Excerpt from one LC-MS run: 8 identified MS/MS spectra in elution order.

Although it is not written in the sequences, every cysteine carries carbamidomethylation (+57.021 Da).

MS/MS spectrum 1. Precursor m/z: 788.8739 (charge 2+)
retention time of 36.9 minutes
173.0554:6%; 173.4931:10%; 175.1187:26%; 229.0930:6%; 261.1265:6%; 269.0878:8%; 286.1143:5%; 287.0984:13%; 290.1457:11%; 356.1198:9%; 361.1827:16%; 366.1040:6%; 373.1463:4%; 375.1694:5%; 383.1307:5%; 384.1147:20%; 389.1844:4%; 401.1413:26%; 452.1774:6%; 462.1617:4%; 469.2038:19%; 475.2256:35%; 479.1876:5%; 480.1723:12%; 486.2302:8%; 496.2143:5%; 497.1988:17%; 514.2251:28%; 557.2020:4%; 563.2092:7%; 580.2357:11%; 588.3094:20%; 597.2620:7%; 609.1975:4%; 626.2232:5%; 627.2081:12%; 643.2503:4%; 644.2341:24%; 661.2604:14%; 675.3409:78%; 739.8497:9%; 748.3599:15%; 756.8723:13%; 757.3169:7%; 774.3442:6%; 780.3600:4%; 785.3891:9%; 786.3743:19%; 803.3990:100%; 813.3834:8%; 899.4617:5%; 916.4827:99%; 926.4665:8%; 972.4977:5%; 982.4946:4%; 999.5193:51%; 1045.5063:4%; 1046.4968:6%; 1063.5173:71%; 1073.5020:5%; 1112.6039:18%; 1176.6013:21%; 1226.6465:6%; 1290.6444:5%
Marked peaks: 175.12 is y1, 290.15 is y2, 361.18 is y3, 475.23 is y4, 588.31 is y5, 675.34 is y6, 803.40 is y7, 916.48 is y8, 1063.52 is y9, 1176.60 is y10, 1290.64 is y11, 173.06 is b2, 287.10 is b3, 401.14 is b4, 514.23 is b5, 661.26 is b6, 774.34 is b7, 785.39 is y7-H2O, 786.37 is y7-NH3, 899.46 is y8-NH3, 999.52 is y9-CH4SO, 1045.51 is y9-H2O, 1046.50 is y9-NH3, 1112.60 is y10-CH4SO, 1226.65 is y11-CH4SO, 269.09 is b3-H2O, 383.13 is b4-H2O, 384.11 is b4-NH3, 496.21 is b5-H2O, 497.20 is b5-NH3, 597.26 is b6-CH4SO, 643.25 is b6-H2O, 644.23 is b6-NH3, 757.32 is b7-NH3, 373.15 is a4, 486.23 is a5, 756.87 is precursor-CH4SO^2, 780.36 is precursor-NH3^2, 229.09 is NN internal, 261.13 is LM[Oxidation] internal, 286.11 is GNN internal, 375.17 is NLM[Oxidation] internal, 389.18 is M[Oxidation]IQ internal
Likeliest peptide: DGNNLM[Oxidation]IQSLNADR
Confidence: 0.99
Other contenders: n/a
Calculated monoisotopic mass: 1575.7311 Da
Bond coverage: 12 of 13
Order not fixed by the main ion series: D1-G2

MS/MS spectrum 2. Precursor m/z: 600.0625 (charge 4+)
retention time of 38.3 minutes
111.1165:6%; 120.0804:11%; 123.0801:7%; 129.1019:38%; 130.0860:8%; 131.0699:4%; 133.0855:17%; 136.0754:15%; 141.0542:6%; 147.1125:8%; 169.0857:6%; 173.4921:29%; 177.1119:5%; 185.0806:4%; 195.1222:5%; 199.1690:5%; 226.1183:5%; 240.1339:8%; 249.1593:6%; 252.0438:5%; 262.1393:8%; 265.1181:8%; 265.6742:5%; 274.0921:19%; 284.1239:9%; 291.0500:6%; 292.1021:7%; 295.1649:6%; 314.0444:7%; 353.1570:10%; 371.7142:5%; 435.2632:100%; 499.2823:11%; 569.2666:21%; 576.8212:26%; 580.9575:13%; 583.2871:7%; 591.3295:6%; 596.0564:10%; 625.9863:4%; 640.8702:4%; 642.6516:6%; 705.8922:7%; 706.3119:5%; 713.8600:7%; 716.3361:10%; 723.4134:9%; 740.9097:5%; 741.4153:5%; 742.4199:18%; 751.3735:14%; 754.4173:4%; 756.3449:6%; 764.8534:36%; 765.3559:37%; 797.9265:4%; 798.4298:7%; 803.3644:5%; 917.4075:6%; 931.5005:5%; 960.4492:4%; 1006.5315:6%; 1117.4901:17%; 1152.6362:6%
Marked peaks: 147.11 is y1, 262.14 is y2, 435.26 is y7^2, 1152.64 is y10, 576.82 is y10^2, 640.87 is y11^2, 740.91 is y13^2, 797.93 is y14^2, 569.27 is b5, 716.34 is b6, 803.36 is b7, 917.41 is b8, 1117.49 is b10, 764.85 is b14^2, 642.65 is b17^3, 129.10 is y1-H2O, 130.09 is y1-NH3, 756.34 is b14-NH3^2, 284.12 is PAD internal, 120.08 is imm. F, 741.42 is y13^2+i, 765.36 is b14^2+i, 798.43 is y14^2+i
Likeliest peptide: AREPDFSNAEKPADIRQPIDK
Confidence: 0.99
Other contenders: n/a
Calculated monoisotopic mass: 2396.2084 Da
Bond coverage: 10 of 20
Order not fixed by the main ion series: A1-D5, A9-E10, P12-D14, I15-Q17, P18-I19

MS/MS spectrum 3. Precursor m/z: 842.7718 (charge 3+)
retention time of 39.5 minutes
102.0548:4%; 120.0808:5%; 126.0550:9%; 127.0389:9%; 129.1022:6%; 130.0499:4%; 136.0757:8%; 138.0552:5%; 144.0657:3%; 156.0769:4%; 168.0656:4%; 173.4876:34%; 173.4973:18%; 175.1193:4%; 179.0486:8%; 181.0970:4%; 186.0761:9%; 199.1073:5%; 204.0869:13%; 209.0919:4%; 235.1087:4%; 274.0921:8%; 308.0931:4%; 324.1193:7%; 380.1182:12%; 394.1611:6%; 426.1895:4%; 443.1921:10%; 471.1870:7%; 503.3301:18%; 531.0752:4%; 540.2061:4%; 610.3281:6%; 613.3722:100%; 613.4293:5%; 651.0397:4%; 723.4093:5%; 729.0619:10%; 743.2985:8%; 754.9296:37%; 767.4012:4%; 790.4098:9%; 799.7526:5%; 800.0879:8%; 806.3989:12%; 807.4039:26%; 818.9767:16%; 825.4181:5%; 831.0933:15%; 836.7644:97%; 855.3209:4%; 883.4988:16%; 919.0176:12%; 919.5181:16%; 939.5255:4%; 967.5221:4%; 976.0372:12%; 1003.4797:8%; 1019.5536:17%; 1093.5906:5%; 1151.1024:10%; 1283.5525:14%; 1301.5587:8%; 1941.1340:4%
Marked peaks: 175.12 is y1, 503.33 is y4, 613.37 is y10^2, 754.93 is y13^2, 818.98 is y14^2, 883.50 is y15^2, 919.02 is y16^2, 976.04 is y17^2, 1019.55 is y18^2, 729.06 is y19^3, 767.40 is y20^3, 799.75 is y21^3, 1301.56 is b12, 939.53 is y8-NH3, 967.52 is y17-NH3^2, 209.09 is b2-H2O, 324.12 is b3-H2O, 471.19 is b4-H2O, 743.30 is b7-H2O, 1283.55 is b12-H2O, 1003.48 is b18-H2O^2, 102.05 is a1, 199.11 is a2, 836.76 is precursor-H2O^3, 235.11 is FS internal, 120.08 is imm. F, 800.09 is y21^3+i, 919.52 is y16^2+i
Likeliest peptide: EPDFSNAEKPADIRQPIDKVTR
Confidence: 0.90
Other contenders: n/a
Calculated monoisotopic mass: 2525.2874 Da
Bond coverage: 12 of 21
Order not fixed by the main ion series: P10-D12, I13-D18, K19-T21

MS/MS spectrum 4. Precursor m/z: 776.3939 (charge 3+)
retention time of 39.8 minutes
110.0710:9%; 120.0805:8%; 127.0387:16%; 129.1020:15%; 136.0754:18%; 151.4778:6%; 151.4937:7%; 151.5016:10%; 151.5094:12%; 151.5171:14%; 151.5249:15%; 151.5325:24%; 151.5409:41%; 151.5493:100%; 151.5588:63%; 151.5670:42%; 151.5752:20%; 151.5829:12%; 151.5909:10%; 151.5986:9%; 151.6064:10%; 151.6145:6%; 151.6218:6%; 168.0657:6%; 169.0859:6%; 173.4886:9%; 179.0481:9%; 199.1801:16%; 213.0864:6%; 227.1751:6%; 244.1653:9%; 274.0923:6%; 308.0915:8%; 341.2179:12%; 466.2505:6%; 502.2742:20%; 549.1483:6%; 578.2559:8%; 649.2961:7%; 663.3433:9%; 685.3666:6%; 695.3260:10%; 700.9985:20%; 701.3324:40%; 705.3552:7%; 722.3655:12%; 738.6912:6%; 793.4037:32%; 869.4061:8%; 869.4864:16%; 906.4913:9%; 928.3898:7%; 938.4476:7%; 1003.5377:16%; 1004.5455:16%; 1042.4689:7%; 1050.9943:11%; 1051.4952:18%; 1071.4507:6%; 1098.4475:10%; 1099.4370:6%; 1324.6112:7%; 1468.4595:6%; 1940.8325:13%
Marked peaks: 466.25 is y4, 722.37 is y6, 793.40 is y7, 906.49 is y8, 1003.54 is y9, 502.27 is y9^2, 869.41 is y16^2, 1050.99 is y19^2, 701.00 is y19^3, 738.69 is y20^3, 227.18 is b2, 705.36 is b6, 1324.61 is b12, 1042.47 is y19-NH3^2, 199.18 is a2, 578.26 is PEHDV internal, 649.30 is PEHDVA internal, 110.07 is imm. H, 136.08 is imm. Y, 701.33 is y19^3+i, 1004.55 is y9+i, 1051.50 is y19^2+i
Likeliest peptide: LLPEHDVAYDGNPLAQQHGPR
Confidence: 0.90
Other contenders: n/a
Calculated monoisotopic mass: 2326.1454 Da
Bond coverage: 9 of 20
Order not fixed by the main ion series: P3-H5, V7-N12, H18-R21

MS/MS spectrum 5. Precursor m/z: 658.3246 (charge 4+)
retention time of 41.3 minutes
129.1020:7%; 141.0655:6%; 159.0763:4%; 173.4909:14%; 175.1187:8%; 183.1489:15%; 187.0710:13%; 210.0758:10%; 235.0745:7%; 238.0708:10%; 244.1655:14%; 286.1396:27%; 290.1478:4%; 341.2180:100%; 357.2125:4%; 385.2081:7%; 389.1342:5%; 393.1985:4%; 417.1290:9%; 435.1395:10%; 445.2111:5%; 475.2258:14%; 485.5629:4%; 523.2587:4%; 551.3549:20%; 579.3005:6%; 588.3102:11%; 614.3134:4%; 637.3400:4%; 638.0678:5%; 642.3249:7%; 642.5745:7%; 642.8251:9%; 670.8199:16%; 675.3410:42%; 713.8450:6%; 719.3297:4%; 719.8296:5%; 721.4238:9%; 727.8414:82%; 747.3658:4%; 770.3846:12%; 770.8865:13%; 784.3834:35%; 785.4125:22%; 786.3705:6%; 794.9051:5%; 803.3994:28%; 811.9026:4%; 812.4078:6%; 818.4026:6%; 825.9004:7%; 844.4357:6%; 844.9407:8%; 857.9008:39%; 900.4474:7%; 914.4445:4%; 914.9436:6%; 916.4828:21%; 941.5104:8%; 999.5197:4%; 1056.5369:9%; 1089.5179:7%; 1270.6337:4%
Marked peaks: 175.12 is y1, 290.15 is y2, 475.23 is y4, 588.31 is y5, 675.34 is y6, 803.40 is y7, 916.48 is y8, 670.82 is b11^2, 727.84 is b12^2, 485.56 is b12^3, 784.38 is b13^2, 523.26 is b13^3, 857.90 is b14^2, 914.44 is b15^2, 786.37 is y7-NH3, 393.20 is y7-H2O^2, 999.52 is y9-CH4SO, 719.33 is b12-NH3^2, 642.32 is precursor-CH4SO^4, 159.08 is AD-CO internal, 187.07 is AD internal, 642.57 is precursor-CH4SO^4+i, 642.83 is precursor-CH4SO^4+2i, 719.83 is b12-NH3^2+i, 914.94 is b15^2+i
Likeliest peptide: NRVYTTYRDGNNLM[Oxidation]IQSLNADR
Confidence: 0.90
Other contenders: n/a
Calculated monoisotopic mass: 2629.2667 Da
Bond coverage: 10 of 21
Order not fixed by the main ion series: N1-N11, N19-A20

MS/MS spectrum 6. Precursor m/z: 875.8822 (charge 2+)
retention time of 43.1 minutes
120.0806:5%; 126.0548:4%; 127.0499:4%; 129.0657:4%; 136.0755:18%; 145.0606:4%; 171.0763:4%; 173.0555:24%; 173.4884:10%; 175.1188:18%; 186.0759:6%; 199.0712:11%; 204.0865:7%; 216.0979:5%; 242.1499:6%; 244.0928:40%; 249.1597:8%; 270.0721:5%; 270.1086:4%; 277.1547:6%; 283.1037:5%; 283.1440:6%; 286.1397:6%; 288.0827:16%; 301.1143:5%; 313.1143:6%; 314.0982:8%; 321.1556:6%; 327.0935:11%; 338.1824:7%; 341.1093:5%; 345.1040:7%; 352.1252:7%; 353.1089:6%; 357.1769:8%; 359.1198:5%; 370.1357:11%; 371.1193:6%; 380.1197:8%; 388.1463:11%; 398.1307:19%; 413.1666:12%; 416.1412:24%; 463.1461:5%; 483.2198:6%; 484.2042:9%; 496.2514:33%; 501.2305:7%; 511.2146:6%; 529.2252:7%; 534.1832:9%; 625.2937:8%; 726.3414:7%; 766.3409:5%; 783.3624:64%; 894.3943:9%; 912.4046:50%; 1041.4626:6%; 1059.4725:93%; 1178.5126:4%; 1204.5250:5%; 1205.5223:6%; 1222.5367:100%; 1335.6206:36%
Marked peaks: 175.12 is y1, 338.18 is y2, 496.25 is y4, 625.29 is y5, 726.34 is y6, 783.36 is y7, 912.40 is y8, 1059.47 is y9, 1222.54 is y10, 1335.62 is y11, 173.06 is b2, 288.08 is b3, 345.10 is b4, 416.14 is b5, 529.23 is b6, 321.16 is y2-NH3, 766.34 is y7-NH3, 894.39 is y8-H2O, 1041.46 is y9-H2O, 1204.53 is y10-H2O, 270.07 is b3-H2O, 327.09 is b4-H2O, 398.13 is b5-H2O, 511.21 is b6-H2O, 145.06 is a2, 388.15 is a5, 501.23 is a6, 129.07 is GA internal, 242.15 is GAL internal, 244.09 is DGA internal, 249.16 is LY-CO internal, 277.15 is LY internal, 357.18 is DGAL internal, 359.12 is DDGA internal, 120.08 is imm. F, 136.08 is imm. Y, 1205.52 is y10-H2O+i
Likeliest peptide: GDDGALYFEGTEGTYR
Confidence: 0.99
Other contenders: n/a
Calculated monoisotopic mass: 1749.7482 Da
Bond coverage: 13 of 15
Order not fixed by the main ion series: G1-D2, G13-T14

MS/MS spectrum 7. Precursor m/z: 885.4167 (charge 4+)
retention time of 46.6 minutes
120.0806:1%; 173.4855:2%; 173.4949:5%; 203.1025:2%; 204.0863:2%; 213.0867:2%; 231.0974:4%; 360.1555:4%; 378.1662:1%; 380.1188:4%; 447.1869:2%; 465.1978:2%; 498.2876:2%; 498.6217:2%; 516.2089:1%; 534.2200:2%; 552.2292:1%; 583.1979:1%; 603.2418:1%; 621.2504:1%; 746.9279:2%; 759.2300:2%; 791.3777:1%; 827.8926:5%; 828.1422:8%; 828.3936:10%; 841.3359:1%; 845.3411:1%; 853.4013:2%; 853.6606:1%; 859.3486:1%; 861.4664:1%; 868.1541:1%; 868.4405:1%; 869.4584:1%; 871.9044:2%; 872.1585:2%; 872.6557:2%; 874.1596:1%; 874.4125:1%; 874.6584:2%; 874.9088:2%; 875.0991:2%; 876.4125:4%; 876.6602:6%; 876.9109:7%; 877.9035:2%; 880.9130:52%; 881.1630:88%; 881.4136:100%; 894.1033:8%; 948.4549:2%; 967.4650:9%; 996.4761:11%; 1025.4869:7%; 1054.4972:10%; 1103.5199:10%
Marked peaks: 746.93 is y14^2, 498.29 is y14^3, 861.47 is y16^2, 875.10 is y25^3, 894.10 is y26^3, 948.45 is y27^3, 967.47 is y28^3, 996.48 is y29^3, 1025.49 is y30^3, 1054.50 is y31^3, 1103.52 is y32^3, 827.89 is y32^4, 231.10 is b2, 378.17 is b3, 465.20 is b4, 552.23 is b5, 859.35 is b8, 213.09 is b2-H2O, 360.16 is b3-H2O, 447.19 is b4-H2O, 534.22 is b5-H2O, 621.25 is b6-H2O, 841.34 is b8-H2O, 203.10 is a2, 880.91 is precursor-H2O^4, 881.16 is precursor-NH3^4, 120.08 is imm. F, 498.62 is y14^3+i, 828.14 is y32^4+i, 828.39 is y32^4+2i, 881.41 is precursor-NH3^4+i
Likeliest peptide: ETFSSSGYGGSDHTDFAANDGGQRLPGKGWIAPR
Confidence: 0.90
Other contenders: n/a
Calculated monoisotopic mass: 3537.6298 Da
Bond coverage: 10 of 33
Order not fixed by the main ion series: E1-T2, G10-A18, N19-D20, G21-R34

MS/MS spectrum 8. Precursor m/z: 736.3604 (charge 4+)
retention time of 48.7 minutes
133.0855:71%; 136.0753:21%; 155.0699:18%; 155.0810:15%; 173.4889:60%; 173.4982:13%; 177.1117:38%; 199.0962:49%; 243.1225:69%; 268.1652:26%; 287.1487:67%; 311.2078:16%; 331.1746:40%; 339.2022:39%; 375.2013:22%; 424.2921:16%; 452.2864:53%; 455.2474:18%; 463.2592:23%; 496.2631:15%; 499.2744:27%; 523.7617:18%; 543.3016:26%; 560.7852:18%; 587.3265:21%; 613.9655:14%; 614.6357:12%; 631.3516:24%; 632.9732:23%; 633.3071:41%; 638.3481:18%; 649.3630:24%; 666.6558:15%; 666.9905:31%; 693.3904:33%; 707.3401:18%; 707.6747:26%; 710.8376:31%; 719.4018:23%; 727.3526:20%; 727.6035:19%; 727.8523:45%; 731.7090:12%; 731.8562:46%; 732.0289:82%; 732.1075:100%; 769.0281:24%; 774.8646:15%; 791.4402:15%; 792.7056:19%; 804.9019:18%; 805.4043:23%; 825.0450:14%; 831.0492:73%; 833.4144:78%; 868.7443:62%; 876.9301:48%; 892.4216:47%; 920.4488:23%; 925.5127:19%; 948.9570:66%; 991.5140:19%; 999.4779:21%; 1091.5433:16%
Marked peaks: 804.90 is y13^2, 833.41 is y14^2, 876.93 is y15^2, 920.45 is y16^2, 613.97 is y16^3, 948.96 is y17^2, 632.97 is y17^3, 999.48 is y18^2, 666.66 is y18^3, 769.03 is y21^3, 792.71 is y22^3, 831.05 is y23^3, 868.74 is y24^3, 892.42 is y25^3, 155.08 is b2, 268.17 is b3, 339.20 is b4, 452.29 is b5, 638.35 is b7, 311.21 is a4, 424.29 is a5, 731.86 is precursor-H2O^4, 732.11 is precursor-NH3^4, 136.08 is imm. Y, 633.31 is y17^3+i, 666.99 is y18^3+i, 805.40 is y13^2+i
Likeliest peptide: GPLAIDAGSYTGSSGGYNSPHNKNFFKR
Confidence: 0.90
Other contenders: n/a
Calculated monoisotopic mass: 2941.4107 Da
Bond coverage: 12 of 27
Order not fixed by the main ion series: G1-P2, G8-Y10, G16-R28

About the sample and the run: Digestion: trypsin. Recorded with HCD fragmentation (instrument: Orbitrap Fusion).